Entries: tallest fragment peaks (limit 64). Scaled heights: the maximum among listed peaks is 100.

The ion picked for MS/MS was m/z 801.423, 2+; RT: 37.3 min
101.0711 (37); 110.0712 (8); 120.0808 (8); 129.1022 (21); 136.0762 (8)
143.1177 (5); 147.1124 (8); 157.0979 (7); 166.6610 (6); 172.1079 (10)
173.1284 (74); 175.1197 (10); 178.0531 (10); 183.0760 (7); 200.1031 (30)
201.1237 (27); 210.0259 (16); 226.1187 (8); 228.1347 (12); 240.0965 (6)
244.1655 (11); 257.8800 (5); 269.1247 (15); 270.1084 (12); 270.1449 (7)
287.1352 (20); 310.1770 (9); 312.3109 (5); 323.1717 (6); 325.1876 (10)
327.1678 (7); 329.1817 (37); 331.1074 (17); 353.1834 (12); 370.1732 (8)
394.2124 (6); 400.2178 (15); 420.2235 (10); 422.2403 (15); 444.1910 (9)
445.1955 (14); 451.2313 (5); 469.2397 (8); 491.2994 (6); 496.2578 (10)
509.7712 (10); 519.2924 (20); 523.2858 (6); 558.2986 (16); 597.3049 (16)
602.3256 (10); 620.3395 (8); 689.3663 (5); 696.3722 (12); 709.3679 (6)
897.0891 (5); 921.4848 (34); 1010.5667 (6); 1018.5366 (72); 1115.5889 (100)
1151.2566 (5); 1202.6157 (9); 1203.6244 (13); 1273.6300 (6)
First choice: TVQASPPPQVTWYK [secure, 99%]
Monoisotopic mass: 1600.8249 Da
Bond coverage: 11 of 13
Source protein: Myomesin-3 (MYOM3, Q5VTT5)
Location: 176-189
Taxon: Homo sapiens
Observed mass: 1600.831 Da
Order not fixed by the main ion series: T1-V2, P8-Q9
Fragment annotation:
immonium Q: 101.07
y1-H2O: 129.10
immonium Y: 136.08
y1: 147.11
QA-CO internal: 172.11
a2: 173.13
QA internal: 200.10
b2: 201.12
PQ internal: 226.12
VQ internal: 228.13
QAS-H2O internal: 269.12
QAS internal: 287.14
y2: 310.18
PPQ internal: 323.17
PQV internal: 325.19
b3: 329.18
ASPP internal: 353.18
b4: 400.22
PPPQ internal: 420.22
PPQV internal: 422.24
b5-H2O: 469.24
y3: 496.26
y8²⁺: 509.77
PPPQV internal: 519.29
PPQVT internal: 523.29
y9²⁺: 558.30
y4: 597.30
PPPQVT internal: 620.34
y5: 696.37
PPQVTW internal: 709.37
y7: 921.48
y8: 1018.54
y9: 1115.59
y10: 1202.62
y10 13C: 1203.62

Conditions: Source species: Homo sapiens. The sample: clinical group: histologically normal; time: adult; material: heart; extract: SDS-PAGE gel protein fractionation; method: gel fractionation, LTQ Orbitrap Velos; fraction: 23. Fragmentation mode: HCD.